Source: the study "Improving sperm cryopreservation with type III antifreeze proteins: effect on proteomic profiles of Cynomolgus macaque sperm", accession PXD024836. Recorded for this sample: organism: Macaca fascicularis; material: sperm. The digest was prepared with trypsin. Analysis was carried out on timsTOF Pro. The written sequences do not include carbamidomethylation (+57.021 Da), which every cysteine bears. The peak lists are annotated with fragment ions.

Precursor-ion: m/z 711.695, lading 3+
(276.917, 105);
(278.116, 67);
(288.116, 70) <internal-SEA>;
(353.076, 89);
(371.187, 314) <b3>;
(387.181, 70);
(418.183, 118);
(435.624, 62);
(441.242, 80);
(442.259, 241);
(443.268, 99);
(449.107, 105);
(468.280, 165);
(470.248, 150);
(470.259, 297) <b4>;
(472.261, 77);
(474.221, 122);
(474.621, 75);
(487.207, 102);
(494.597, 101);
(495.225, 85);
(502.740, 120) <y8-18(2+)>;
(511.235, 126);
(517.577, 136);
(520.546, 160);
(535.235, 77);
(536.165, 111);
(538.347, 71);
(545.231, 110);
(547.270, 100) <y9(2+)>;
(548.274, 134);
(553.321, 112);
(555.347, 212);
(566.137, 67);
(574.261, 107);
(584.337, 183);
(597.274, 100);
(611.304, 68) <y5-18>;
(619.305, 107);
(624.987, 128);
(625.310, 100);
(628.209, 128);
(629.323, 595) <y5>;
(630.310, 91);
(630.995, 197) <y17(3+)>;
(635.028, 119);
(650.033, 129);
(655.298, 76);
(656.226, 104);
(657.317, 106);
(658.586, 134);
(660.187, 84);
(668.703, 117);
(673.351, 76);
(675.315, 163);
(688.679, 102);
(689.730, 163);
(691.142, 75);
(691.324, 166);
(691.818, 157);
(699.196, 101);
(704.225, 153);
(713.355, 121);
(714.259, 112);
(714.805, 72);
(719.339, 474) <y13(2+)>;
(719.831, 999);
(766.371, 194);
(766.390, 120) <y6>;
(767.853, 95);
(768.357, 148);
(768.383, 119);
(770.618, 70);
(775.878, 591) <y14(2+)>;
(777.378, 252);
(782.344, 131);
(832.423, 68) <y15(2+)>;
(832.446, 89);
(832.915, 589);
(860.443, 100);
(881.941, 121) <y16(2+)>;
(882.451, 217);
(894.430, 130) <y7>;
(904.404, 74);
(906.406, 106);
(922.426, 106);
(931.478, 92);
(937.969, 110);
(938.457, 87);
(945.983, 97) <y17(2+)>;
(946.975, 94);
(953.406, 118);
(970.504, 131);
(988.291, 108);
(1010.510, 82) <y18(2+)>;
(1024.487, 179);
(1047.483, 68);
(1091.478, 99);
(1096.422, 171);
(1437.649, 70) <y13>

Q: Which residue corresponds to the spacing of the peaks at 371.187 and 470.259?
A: Difference 99.072, in line with valine (V) (residue mass 99.068).

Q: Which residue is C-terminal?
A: It is arginine (R).

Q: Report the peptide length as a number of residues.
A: Residues: 19.

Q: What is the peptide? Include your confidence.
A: LEQVILGSEAAQQHPEEVR, 0.99